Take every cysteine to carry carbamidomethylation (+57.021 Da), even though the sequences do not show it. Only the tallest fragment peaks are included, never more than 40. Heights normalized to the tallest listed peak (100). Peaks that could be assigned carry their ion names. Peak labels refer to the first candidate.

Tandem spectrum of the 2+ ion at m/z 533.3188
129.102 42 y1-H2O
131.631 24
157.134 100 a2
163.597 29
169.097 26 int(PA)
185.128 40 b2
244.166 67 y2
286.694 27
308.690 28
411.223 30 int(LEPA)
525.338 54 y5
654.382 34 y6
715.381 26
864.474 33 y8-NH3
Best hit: ALNLEPALPK
Match confidence: fairly high
Modified residues: none | Formula: C49H84N12O14 | Calculated mass: 1064.6230 Da | Error: +0.0 ppm | Matched intensity: 76% | Precursor neutral mass: 1064.623 Da

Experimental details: Sample details: organism: Plasmodium falciparum. Proteolytic enzyme: trypsin. MS/MS fragmentation: HCD.